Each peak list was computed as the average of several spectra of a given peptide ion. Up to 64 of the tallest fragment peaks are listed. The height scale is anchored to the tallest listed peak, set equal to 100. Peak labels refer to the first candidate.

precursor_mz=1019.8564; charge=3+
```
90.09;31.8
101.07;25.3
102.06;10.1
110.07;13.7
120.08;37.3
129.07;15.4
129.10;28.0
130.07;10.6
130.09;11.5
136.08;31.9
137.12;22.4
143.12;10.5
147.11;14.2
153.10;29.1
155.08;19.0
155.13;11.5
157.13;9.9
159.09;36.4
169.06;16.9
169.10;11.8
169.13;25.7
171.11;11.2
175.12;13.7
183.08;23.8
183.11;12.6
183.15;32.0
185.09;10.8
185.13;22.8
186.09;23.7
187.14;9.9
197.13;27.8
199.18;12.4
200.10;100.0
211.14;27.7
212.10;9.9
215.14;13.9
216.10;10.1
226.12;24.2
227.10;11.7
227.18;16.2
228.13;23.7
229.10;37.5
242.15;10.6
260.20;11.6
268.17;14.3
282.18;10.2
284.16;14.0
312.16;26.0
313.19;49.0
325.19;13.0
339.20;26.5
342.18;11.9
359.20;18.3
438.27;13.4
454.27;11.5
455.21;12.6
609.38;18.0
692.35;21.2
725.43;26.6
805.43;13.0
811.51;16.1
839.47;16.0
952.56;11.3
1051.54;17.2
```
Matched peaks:
147.11: y1 +K
260.20: y2 +L
692.35: y6
805.43: y7 +L
212.10: b2 +NP
129.10: y1-H2O
130.09: y1-NH3
102.06: immonium E
Leading candidate: NPEAMAASLK[Deamidated]AQ[Deamidated]LLADLADLDVLSTEDLK (tentative, 55%); N[Deamidated]PEAMAASLK[Deamidated]AQLLADLADLDVLSTEDLK (speculative, 5%); none of these (tentative, 40%)
The doubt is over which residue is modified.

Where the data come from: Species: Escherichia coli. Fragmentation was carried out by HCD.